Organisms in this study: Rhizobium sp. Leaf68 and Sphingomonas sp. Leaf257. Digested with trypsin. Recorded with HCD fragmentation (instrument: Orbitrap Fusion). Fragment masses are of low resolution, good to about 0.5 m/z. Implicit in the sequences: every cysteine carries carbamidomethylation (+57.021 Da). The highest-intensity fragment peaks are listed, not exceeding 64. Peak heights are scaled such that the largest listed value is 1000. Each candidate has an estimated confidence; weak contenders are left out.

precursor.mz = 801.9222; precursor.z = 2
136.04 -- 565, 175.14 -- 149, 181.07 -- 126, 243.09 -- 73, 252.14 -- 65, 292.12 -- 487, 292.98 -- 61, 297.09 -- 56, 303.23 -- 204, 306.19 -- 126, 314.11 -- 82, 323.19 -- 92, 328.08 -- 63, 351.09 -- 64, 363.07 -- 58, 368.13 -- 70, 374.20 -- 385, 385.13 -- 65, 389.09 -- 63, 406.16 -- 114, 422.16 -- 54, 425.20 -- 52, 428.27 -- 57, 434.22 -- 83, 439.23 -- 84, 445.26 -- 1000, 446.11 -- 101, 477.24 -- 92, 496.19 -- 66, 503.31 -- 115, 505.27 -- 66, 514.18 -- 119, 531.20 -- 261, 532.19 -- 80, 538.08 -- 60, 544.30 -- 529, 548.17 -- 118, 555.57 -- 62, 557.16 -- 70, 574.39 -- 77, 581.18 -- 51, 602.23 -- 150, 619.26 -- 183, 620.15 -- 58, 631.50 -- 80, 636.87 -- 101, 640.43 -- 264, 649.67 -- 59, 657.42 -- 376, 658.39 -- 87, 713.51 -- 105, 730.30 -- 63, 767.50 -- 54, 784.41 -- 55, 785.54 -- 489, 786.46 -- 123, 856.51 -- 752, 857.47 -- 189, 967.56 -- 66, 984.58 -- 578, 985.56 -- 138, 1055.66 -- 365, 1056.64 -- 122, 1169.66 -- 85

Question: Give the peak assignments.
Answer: 175.14 [y1+], 303.23 [y2+], 374.20 [y3+], 445.26 [y4+], 544.30 [y5+], 657.42 [y6+], 785.54 [y7+], 856.51 [y8+], 984.58 [y9+], 1055.66 [y10+], 1169.66 [y11+], 306.19 [b3+], 434.22 [b4+], 548.17 [b5+], 619.26 [b6+], 428.27 [y4-NH3+], 640.43 [y6-NH3+], 767.50 [y7-H2O+], 967.56 [y9-NH3+], 531.20 [b5-NH3+], 602.23 [b6-NH3+], 730.30 [b7-NH3+], 406.16 [a4+], 136.04 [imm. Y], 446.11 [y4+ 13C], 532.19 [b5-NH3+ 13C], 620.15 [b6+ 13C], 658.39 [y6+ 13C], 786.46 [y7+ 13C], 857.47 [y8+ 13C], 985.56 [y9+ 13C], 1056.64 [y10+ 13C]

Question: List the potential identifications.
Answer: AAYQNAQAQLVAAQR
Probability: 99%

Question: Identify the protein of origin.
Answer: Secretion protein HlyD (NS258_16565, A0A147J566, Sphingomonas sanguinis), residues 146 to 160; the same sequence is also encoded elsewhere (other genes: 4).

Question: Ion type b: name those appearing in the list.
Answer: b3, b4, b5 and b6.

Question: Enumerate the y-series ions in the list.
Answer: y1, y2, y3, y4, y5, y6, y7, y8, y9, y10 and y11.

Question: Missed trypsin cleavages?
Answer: No, none.